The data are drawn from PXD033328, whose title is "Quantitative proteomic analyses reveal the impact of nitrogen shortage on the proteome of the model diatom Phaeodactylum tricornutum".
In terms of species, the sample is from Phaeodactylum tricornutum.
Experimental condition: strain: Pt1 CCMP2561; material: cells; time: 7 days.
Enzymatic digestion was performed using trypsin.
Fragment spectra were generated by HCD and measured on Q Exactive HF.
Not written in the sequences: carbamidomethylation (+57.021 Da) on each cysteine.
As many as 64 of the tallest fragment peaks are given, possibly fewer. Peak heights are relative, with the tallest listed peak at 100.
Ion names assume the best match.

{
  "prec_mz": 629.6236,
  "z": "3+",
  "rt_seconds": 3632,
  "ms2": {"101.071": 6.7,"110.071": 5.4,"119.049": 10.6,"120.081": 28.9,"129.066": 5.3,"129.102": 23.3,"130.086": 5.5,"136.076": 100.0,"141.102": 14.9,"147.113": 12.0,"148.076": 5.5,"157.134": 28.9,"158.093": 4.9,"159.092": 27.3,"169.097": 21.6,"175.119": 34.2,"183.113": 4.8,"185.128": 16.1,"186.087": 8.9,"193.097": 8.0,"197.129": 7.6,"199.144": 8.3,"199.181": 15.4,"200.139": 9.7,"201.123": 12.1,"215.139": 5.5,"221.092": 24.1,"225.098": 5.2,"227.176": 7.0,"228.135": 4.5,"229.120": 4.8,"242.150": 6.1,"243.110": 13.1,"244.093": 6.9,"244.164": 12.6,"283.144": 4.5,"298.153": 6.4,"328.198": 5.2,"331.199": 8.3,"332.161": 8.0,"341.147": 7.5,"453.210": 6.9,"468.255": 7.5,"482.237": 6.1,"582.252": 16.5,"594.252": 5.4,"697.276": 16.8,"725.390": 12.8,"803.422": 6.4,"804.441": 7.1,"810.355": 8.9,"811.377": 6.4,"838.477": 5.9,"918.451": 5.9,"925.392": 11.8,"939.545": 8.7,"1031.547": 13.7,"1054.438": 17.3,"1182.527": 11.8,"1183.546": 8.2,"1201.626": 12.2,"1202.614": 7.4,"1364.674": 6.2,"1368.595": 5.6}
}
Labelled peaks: Y immonium at 136.076; y1-NH3 at 158.093; W immonium at 159.092; y1 at 175.119; a2 at 193.097; b2 at 221.092; internal-GAN at 243.110; y3 at 453.210; y4 at 582.252; y5 at 697.276; y6 at 810.355; y7 at 925.392; y8 at 1054.438; y9 at 1182.527; y10 at 1368.595
Putative IDs: {"YGANLWKEDIDEYDR": "99%"}
Mods: none
Elemental formula: C84H119N21O29
Monoisotopic mass: 1885.8483 Da
Error: +0.4 ppm
Bonds covered: 10 of 14
Source protein: Phosphoadenosine phosphosulphate reductase domain-containing protein (PHATR_25956, B5Y5U1)
Location: 159-173
Precursor neutral mass: 1885.849 Da
Order not shown by the fragments: Y1-G2, A3-L5, Y13-D14